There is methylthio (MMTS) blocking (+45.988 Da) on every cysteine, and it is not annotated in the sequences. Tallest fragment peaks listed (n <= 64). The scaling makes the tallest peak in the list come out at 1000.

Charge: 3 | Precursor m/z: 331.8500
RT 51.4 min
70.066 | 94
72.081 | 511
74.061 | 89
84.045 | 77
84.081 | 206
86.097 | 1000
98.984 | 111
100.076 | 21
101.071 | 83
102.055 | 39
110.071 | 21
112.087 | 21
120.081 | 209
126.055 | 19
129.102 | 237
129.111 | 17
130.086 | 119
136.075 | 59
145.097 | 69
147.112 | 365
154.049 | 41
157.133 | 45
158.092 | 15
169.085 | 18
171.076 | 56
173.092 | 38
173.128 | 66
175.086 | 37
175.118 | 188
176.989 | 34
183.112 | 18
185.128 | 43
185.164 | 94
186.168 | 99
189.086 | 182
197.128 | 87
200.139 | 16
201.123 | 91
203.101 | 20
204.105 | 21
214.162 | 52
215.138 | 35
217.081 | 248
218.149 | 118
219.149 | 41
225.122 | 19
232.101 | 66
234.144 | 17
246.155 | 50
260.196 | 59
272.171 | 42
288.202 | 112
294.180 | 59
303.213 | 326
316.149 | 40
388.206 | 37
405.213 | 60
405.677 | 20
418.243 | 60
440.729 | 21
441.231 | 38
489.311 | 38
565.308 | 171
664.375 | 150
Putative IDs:
* LSEVFDKR, high
Error: -0.9 ppm
Neutral mass: 992.528 Da
Order not shown by the fragments: none
Fragment assignments: y1 = 175.118 | y2 = 303.213 | y3 = 418.243 | y4 = 565.308 | y5 = 664.375 | y7++ = 440.729 | b2 = 201.123 | y1-NH3 = 158.092 | y6-H2O++ = 388.206 | b2-H2O = 183.112 | a2 = 173.128 | internal-SE-CO = 189.086 | internal-SE = 217.081 | internal-SEV = 316.149 | Imm-V = 72.081 | Imm-E-H2O = 84.045 | Imm-K-NH3 = 84.081 | Imm-L/I = 86.097 | Imm-E = 102.055 | Imm-R-NH3 = 112.087 | Imm-F = 120.081

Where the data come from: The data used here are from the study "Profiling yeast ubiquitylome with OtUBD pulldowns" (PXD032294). Sample species: Saccharomyces cerevisiae. The digestion used trypsin. The experiment used Q Exactive as its mass spectrometer.